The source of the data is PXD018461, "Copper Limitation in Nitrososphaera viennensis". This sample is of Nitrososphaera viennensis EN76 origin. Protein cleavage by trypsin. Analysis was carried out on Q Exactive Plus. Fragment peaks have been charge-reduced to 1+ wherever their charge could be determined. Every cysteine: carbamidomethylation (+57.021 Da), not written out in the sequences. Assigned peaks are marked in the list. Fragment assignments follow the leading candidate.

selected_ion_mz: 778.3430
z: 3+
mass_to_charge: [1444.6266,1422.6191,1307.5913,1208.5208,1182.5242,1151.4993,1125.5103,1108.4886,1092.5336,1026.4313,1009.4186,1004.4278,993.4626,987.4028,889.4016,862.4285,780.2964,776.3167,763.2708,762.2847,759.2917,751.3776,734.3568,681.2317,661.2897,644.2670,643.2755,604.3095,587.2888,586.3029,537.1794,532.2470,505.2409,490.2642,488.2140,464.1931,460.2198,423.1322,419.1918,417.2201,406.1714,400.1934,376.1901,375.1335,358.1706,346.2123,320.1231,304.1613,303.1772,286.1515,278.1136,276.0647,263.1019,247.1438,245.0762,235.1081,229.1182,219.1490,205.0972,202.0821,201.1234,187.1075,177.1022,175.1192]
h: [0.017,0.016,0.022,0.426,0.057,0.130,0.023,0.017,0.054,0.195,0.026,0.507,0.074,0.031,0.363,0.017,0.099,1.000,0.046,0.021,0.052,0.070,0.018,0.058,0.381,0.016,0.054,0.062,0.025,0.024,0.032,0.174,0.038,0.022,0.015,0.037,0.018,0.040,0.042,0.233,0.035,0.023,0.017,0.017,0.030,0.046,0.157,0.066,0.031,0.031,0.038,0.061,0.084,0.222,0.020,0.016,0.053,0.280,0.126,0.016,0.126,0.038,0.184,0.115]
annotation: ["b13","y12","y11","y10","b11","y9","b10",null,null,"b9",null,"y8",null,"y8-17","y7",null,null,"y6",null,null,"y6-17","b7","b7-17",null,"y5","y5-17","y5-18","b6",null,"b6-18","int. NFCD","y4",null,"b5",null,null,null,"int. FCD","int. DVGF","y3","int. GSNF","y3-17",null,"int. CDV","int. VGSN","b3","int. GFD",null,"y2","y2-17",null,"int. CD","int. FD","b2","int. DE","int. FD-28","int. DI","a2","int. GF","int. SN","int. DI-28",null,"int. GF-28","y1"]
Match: FVVGSNFCDVGFDIDEDNQR (confidence 0.99)
Modifications: only the fixed ones
Mass error: +0.2 ppm
Source protein: Putative [LysW]-L-2-aminoadipate/[LysW]-L-glutamate phosphate reductase (argC, A0A060HRX8)
Residues: 289-308
Species: Nitrososphaera viennensis
Neutral mass: 2332.007 Da